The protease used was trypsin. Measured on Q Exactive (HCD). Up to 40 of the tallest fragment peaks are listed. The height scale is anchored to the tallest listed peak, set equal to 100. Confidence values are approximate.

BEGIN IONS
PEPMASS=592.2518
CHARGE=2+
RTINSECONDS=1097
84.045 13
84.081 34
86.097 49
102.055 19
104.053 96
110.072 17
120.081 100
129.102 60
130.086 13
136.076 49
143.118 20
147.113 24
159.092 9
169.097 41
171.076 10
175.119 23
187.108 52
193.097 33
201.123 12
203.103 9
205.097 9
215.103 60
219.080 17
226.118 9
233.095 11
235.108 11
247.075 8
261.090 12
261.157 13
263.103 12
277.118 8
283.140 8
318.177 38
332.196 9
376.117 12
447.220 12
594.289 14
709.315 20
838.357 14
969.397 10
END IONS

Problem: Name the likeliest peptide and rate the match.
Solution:
* VDMEDFEGNK (firm, 99%)

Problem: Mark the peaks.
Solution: y1 +K (147.11), y2 +N (261.16), y3 +G (318.18), y4 +E (447.22), y5 +F (594.29), y6 +D (709.32), y7 +E (838.36), y8 +M (969.40), b2 +VD (215.10), y1-H2O (129.10), y1-NH3 (130.09), a2 (187.11), internal DM-CO (219.08), internal ME-CO (233.10), internal DF-CO (235.11), internal DM (247.08), internal ME (261.09), internal DF (263.10), internal FE (277.12), internal DME (376.12), imm. E-H2O (84.05), imm. K-NH3 (84.08), imm. E (102.06), imm. M (104.05), imm. F (120.08)

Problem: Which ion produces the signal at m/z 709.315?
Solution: The annotation at m/z 709.315 is y6, which stands for the last 6 residues (DFEGNK), charge 1+.

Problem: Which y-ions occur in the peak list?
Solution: y1, y2, y3, y4, y5, y6, y7 and y8.

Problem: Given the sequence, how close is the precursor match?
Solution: Taking 592.2504 as the calculated m/z, the error equals +2.3 ppm.